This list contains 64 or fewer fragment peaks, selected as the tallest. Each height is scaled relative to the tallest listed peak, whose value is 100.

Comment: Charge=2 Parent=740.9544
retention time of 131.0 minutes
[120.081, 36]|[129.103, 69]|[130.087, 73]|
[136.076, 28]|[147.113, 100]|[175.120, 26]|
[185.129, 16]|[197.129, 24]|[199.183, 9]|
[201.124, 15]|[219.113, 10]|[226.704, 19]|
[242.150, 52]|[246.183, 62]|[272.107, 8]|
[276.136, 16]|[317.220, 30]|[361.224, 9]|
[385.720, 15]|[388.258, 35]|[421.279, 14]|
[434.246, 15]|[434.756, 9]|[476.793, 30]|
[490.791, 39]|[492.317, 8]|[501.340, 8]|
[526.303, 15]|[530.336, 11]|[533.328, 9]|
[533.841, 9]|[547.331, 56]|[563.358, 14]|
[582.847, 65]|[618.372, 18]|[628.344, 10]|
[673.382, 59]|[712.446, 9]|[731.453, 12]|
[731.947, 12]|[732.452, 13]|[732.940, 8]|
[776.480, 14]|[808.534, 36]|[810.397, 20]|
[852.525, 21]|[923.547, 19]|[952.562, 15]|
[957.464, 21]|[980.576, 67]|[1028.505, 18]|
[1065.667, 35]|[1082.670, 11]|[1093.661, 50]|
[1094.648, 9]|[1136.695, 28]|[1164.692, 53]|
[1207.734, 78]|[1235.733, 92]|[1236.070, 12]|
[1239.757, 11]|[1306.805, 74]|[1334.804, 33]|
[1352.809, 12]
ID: GALFQRPPLIAAVK, near certain
Modifications: none
Calculated mass: 1479.8926 Da
Mass error: +1.1 ppm
Cleavages seen: 10 of 13
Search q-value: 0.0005
From protein: H/ACA ribonucleoprotein complex subunit DKC1 (DKC1, O60832)
Position in protein: 178-191
Protein's organism: Homo sapiens
Specificity: one end was not made by the enzyme
Fragment annotation: {"y1": 147.113, "y2": 246.183, "y3": 317.220, "y4": 388.258, "y5": 501.340, "y8": 808.534, "y11": 1239.757, "y13 2+": 712.446, "b3": 242.150, "b6": 673.382, "b7 2+": 385.720, "b8 2+": 434.246, "b9": 980.576, "b9 2+": 490.791, "b10": 1093.661, "b10 2+": 547.331, "b11": 1164.692, "b11 2+": 582.847, "b12": 1235.733, "b12 2+": 618.372, "b13": 1334.804, "y1-H2O": 129.103, "y1-NH3": 130.087, "a10": 1065.667, "a11": 1136.695, "a12": 1207.734, "a13": 1306.805, "prec-H2O 2+": 731.947, "prec-NH3 2+": 732.452, "int. AL": 185.129, "int. FQ": 276.136, "int. PPLIA": 492.317, "int. PPLIAA": 563.358, "F immonium": 120.081}

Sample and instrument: The sample derives from Homo sapiens. Experimental condition: strain: HEK293T; material: nuclear extract; extract: pull-down with biotinylated G4-containing core promoter DNA; treatment: vehicle (DMSO). The protease here was trypsin. Setup: Orbitrap Exploris 480, HCD.